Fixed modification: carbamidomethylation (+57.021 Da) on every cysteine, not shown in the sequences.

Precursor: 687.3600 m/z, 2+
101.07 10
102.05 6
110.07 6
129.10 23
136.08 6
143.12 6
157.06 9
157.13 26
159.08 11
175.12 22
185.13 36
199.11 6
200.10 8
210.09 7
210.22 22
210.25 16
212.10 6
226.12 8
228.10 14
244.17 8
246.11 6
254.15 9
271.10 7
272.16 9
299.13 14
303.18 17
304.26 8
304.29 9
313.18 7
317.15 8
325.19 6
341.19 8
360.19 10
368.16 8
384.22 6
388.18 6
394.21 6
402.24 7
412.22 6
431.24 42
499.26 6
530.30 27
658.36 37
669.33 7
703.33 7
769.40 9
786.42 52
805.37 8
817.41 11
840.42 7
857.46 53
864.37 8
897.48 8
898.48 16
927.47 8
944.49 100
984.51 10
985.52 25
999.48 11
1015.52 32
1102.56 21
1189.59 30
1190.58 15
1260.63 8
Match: LASSASAQQVQQR, probability 0.99
Elemental formula: C55H96N20O21 | Share of listed intensity explained: 65% | Bonds covered: 12 of 12 | Order not shown by the fragments: none
Peak assignments: 101.07 Imm-Q, 157.13 a2, 159.08 internal AS, 175.12 y1, 185.13 b2, 200.10 internal AQ, 228.10 internal ASS-18, 244.17 a3, 246.11 internal ASS, 254.15 b3-18, 272.16 b3, 303.18 y2, 317.15 internal ASSA, 341.19 b4-18, 412.22 b5-18, 431.24 y3, 499.26 b6-18, 530.30 y4, 658.36 y5, 769.40 y6-17, 786.42 y6, 840.42 y7-17, 857.46 y7, 927.47 y8-17, 944.49 y8, 1015.52 y9, 1102.56 y10, 1189.59 y11, 1260.63 y12

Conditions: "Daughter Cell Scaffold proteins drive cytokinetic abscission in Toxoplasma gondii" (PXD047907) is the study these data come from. Sampled organism(s): Toxoplasma gondii GT1. Sample details: material: tachyzoites. The digest was prepared with trypsin. Which instrument? Q Exactive.